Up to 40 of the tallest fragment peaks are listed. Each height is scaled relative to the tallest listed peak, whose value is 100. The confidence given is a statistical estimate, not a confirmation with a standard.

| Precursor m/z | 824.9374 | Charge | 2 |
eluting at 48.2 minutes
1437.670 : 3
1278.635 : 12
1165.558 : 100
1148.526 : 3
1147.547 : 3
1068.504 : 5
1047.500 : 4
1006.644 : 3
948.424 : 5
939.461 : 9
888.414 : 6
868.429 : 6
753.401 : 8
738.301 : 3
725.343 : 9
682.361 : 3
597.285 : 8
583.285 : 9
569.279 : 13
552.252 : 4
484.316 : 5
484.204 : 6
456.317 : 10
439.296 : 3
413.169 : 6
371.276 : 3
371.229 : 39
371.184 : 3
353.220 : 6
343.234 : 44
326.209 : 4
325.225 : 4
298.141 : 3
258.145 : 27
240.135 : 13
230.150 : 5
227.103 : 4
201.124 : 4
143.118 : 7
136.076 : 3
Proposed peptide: LSGIIPEADAIQYMK
P(correct): 0.99
Mods: none | Calculated monoisotopic mass: 1647.8542 Da | Share of listed intensity explained: 87% | Backbone bonds with an ion: 10 of 14 | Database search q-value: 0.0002 | Protein match: Pyruvate:ferredoxin oxidoreductase (nifJ, B0MBA7) | Protein positions: 565-579 | Protein's organism: Anaerostipes caccae
Ions assigned:
569.279,y4
682.361,y5
753.401,y6
868.429,y7
939.461,y8
1068.504,y9
1165.558,y10
583.285,y10++
1278.635,y11
201.124,b2
258.145,b3
371.229,b4
484.316,b5
552.252,y4-NH3
1147.547,y10-H2O
1148.526,y10-NH3
240.135,b3-H2O
353.220,b4-H2O
230.150,a3
343.234,a4
456.317,a5
227.103,int(PE)
298.141,int(PEA)
413.169,int(PEAD)
484.204,int(PEADA)
597.285,int(PEADAI)
136.076,immonium Y

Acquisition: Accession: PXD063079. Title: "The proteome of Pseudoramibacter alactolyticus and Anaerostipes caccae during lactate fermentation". Species listed for the study: Anaerostipes caccae and Pseudoramibacter alactolyticus. Recorded for this sample: material: cells; time: mid-exponential phase. enzyme=trypsin. Instrument: Q Exactive (fragmentation by HCD).